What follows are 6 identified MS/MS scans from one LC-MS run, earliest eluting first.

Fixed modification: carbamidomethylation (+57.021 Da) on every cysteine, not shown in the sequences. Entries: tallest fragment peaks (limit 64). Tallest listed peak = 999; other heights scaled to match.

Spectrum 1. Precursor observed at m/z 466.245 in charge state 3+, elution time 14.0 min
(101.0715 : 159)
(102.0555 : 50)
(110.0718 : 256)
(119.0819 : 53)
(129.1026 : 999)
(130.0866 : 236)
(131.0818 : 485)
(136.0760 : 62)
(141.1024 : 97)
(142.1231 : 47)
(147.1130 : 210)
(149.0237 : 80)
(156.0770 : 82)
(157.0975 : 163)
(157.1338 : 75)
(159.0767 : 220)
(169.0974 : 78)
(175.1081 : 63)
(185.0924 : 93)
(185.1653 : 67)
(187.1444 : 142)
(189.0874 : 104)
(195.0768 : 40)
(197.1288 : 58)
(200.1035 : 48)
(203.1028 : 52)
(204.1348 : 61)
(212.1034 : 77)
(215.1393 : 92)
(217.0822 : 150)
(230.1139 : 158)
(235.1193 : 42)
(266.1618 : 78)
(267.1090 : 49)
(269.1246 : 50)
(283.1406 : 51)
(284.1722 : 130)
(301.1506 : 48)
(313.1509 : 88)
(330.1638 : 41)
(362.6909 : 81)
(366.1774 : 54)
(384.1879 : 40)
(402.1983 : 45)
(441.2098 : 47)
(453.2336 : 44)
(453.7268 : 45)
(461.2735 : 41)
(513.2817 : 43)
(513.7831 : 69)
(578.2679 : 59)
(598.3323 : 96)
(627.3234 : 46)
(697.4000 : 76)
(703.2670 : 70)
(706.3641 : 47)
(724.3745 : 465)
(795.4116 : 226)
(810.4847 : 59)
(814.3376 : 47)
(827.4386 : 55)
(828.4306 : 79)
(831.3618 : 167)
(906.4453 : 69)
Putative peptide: SAITTQAPNTQHK
Est. probability: 0.99
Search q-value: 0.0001; From protein: CRS1C-3 (Defa39, Q9D848)
Peak identities: 101.0715 is imm(Q), 110.0718 is imm(H), 129.1026 is y1-H2O, 130.0866 is y1-NH3, 131.0818 is a2, 147.1130 is y1, 159.0767 is b2, 266.1618 is y2-H2O, 283.1406 is int. APN, 284.1722 is y2, 301.1506 is int. TQA, 313.1509 is int. PNT, 362.6909 is y6++, 384.1879 is int. APNT, 402.1983 is int. TTQA, 441.2098 is int. PNTQ, 453.2336 is y8-H2O++, 453.7268 is y8-NH3++, 513.2817 is y4, 578.2679 is int. PNTQH, 627.3234 is y5, 706.3641 is y6-H2O, 724.3745 is y6, 795.4116 is y7, 906.4453 is y8-NH3

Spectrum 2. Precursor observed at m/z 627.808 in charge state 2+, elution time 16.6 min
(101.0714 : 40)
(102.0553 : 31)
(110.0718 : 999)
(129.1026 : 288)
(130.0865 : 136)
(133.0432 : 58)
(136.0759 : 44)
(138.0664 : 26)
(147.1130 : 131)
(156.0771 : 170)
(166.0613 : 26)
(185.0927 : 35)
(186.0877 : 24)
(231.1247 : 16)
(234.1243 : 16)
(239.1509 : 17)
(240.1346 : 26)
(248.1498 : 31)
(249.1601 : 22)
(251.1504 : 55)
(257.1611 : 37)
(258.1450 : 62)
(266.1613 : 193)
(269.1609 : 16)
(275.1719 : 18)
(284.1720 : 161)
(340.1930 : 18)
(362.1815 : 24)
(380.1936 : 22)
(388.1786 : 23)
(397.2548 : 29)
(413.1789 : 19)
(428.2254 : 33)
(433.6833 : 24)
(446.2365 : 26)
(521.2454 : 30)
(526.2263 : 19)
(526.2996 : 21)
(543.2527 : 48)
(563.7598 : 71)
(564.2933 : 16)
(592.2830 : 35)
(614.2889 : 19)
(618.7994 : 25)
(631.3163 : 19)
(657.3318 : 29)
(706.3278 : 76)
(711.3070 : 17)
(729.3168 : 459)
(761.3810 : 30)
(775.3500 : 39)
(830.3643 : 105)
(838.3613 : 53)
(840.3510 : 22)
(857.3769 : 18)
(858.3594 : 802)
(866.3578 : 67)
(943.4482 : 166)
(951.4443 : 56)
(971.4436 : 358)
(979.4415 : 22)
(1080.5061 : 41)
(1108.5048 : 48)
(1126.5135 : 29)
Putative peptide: [Acetyl]-AASRDADEIHK
Est. probability: 0.99
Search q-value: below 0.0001; From protein: Arsenite methyltransferase (As3mt, Q91WU5)
Peak identities: 102.0553 is imm(E), 110.0718 is imm(H), 129.1026 is y1-H2O, 130.0865 is y1-NH3, 147.1130 is y1, 185.0927 is b2, 251.1504 is int. IH, 266.1613 is y2-H2O, 284.1720 is y2, 362.1815 is int. EIH-H2O, 380.1936 is int. EIH, 397.2548 is y3, 428.2254 is b4, 526.2263 is b5-NH3, 526.2996 is y4, 543.2527 is b5, 614.2889 is b6, 618.7994 is parent-H2O++, 711.3070 is b7-H2O, 729.3168 is b7, 830.3643 is a8, 840.3510 is b8-H2O, 858.3594 is b8, 943.4482 is a9, 971.4436 is b9, 1080.5061 is a10, 1108.5048 is b10

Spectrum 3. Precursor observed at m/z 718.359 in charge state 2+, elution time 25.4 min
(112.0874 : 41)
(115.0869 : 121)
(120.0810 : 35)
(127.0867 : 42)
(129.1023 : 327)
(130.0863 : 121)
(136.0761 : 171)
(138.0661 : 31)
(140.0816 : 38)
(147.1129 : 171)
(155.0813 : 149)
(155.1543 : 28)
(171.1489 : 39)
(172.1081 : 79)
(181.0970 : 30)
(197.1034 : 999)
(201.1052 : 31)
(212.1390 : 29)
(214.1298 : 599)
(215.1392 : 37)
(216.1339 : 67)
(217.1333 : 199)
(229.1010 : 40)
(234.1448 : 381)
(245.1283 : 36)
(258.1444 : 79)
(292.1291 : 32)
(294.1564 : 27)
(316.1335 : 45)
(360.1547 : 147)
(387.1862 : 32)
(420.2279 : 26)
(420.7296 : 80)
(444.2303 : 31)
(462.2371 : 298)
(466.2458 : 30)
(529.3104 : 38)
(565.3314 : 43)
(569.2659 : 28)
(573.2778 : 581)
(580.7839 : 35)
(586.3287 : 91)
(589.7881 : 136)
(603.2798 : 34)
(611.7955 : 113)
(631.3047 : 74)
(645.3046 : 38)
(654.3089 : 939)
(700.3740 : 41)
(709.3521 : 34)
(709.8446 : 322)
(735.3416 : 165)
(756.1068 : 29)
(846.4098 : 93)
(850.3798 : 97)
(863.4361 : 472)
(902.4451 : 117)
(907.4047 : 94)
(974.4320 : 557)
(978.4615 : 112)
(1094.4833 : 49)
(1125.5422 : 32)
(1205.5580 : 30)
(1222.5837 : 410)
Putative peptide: GRPFDYNGPREK
Est. probability: 0.99
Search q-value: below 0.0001; From protein: Protein disulfide-isomerase A4 (Pdia4, P08003)
Peak identities: 112.0874 is imm(R-NH3), 120.0810 is imm(F), 127.0867 is int. GP-CO, 129.1023 is y1-H2O, 130.0863 is y1-NH3, 136.0761 is imm(Y), 147.1129 is y1, 155.0813 is int. GP, 197.1034 is b2-NH3, 214.1298 is b2, 217.1333 is int. PF-CO, 245.1283 is int. PF, 258.1444 is y2-H2O, 294.1564 is b3-NH3, 360.1547 is int. PFD, 529.3104 is y4, 573.2778 is b5, 580.7839 is b10++, 586.3287 is y5, 603.2798 is y10-NH3++, 611.7955 is y10++, 645.3046 is b11++, 700.3740 is y6, 709.3521 is parent-H2O++, 709.8446 is parent-NH3++, 846.4098 is y7-NH3, 850.3798 is b7, 863.4361 is y7, 907.4047 is b8, 978.4615 is y8, 1125.5422 is y9, 1205.5580 is y10-NH3, 1222.5837 is y10

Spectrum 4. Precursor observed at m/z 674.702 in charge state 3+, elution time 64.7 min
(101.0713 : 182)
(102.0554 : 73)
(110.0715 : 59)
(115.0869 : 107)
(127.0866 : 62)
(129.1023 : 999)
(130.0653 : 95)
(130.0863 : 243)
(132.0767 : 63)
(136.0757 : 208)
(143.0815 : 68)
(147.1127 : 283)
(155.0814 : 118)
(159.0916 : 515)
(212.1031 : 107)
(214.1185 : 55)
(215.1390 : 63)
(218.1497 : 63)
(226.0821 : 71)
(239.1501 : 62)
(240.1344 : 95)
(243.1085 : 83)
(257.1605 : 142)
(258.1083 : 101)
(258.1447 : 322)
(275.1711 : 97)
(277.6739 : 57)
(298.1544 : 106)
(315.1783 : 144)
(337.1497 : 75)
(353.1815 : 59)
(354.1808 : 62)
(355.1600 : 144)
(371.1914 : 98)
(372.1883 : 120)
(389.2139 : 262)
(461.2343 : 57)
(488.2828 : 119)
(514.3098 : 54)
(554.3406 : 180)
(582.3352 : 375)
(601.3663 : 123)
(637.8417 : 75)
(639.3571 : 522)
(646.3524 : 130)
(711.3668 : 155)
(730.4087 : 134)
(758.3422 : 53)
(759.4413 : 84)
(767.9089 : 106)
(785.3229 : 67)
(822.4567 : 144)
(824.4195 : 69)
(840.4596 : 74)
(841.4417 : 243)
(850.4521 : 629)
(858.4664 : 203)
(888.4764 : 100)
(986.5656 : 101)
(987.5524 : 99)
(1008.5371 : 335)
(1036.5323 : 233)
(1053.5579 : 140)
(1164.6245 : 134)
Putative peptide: TGRGPLGPNWKQELVNQK
Est. probability: 0.99
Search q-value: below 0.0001; From protein: Phosphatidylinositol transfer protein alpha isoform (Pitpna, P53810)
Peak identities: 101.0713 is imm(Q), 102.0554 is imm(E), 127.0866 is int. GP-CO, 129.1023 is y1-H2O, 130.0863 is y1-NH3, 147.1127 is y1, 155.0814 is int. GP, 159.0916 is imm(W), 212.1031 is int. PN, 214.1185 is int. VN, 243.1085 is int. NQ, 257.1605 is y2-H2O, 258.1083 is int. QE, 258.1447 is y2-NH3, 275.1711 is y2, 298.1544 is b3-NH3, 315.1783 is b3, 353.1815 is int. QEL-H2O, 371.1914 is int. QEL, 372.1883 is y3-NH3, 389.2139 is y3, 488.2828 is y4, 554.3406 is a6, 582.3352 is b6, 601.3663 is y5, 637.8417 is b12-H2O++, 639.3571 is b7, 711.3668 is b13++, 730.4087 is y6, 767.9089 is b14++, 822.4567 is a9, 840.4596 is y7-H2O, 841.4417 is y7-NH3, 850.4521 is b9, 858.4664 is y7, 986.5656 is y8, 1008.5371 is a10, 1036.5323 is b10, 1164.6245 is b11

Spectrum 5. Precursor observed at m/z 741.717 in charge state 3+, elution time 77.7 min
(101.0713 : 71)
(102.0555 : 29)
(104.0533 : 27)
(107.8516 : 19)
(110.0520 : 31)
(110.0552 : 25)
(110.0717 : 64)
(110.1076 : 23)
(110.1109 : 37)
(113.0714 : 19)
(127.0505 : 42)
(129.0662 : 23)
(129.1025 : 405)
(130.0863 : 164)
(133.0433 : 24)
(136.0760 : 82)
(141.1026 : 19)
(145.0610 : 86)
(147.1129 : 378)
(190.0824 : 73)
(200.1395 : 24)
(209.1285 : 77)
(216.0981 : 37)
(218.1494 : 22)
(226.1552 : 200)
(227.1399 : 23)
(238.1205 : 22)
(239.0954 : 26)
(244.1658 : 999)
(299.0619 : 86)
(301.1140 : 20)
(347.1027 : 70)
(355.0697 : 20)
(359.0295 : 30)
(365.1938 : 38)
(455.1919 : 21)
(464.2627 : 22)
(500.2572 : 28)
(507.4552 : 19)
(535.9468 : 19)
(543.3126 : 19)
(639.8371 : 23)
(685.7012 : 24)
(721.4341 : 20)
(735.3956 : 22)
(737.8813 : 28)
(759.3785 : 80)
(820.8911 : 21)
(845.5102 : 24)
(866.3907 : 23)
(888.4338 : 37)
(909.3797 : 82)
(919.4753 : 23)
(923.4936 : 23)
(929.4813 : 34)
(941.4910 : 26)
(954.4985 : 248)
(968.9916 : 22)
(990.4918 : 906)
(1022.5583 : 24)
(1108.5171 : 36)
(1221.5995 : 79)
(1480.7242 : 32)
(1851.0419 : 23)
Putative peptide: GASQRGMTVYGLPRQVYDPK
Est. probability: 0.90
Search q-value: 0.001; From protein: Calponin-1 (Cnn1, Q08091)
Peak identities: 101.0713 is a2, 104.0533 is imm(M), 129.0662 is b2, 129.1025 is y1-H2O, 130.0863 is y1-NH3, 136.0760 is imm(Y), 147.1129 is y1, 216.0981 is b3, 226.1552 is y2-H2O, 227.1399 is y2-NH3, 244.1658 is y2, 500.2572 is b5, 737.8813 is b14++, 759.3785 is int. PRQVYD, 888.4338 is b9, 990.4918 is b18++, 1108.5171 is b11, 1221.5995 is b12

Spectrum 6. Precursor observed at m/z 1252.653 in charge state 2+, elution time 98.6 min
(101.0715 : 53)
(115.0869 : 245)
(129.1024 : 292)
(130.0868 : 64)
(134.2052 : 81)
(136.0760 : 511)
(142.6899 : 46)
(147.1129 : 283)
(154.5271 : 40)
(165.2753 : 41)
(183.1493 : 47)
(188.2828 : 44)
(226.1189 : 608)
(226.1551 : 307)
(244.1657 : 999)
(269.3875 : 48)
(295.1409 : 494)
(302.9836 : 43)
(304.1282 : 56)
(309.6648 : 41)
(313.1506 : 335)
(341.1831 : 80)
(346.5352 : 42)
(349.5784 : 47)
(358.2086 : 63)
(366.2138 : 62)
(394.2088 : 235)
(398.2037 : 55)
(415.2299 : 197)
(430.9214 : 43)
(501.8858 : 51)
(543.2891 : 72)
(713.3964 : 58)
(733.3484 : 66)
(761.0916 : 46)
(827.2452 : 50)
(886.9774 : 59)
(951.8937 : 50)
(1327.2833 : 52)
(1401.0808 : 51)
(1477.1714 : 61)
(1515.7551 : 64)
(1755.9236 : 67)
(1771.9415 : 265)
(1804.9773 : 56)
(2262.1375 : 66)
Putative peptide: ASYPQSVPIPFRGDYIGLQGNPK
Est. probability: 0.90
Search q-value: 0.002; From protein: Unconventional myosin-Ia (Myo1a, O88329)
Peak identities: 101.0715 is imm(Q), 129.1024 is y1-H2O, 130.0868 is y1-NH3, 136.0760 is imm(Y), 147.1129 is y1, 226.1189 is int. PQ, 226.1551 is y2-H2O, 244.1657 is y2, 295.1409 is int. PQS-H2O, 304.1282 is b3-H2O, 313.1506 is int. PQS, 341.1831 is y3-NH3, 358.2086 is y3, 398.2037 is y4-NH3, 415.2299 is y4, 543.2891 is y5, 713.3964 is y7, 733.3484 is b7, 1515.7551 is b14, 1771.9415 is y16

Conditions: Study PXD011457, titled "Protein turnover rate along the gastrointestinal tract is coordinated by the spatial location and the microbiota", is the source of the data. Source organism: Mus musculus. Experimental condition: fraction: SAX fraction pH 11. Digestion was done with trypsin. Fragmentation: HCD.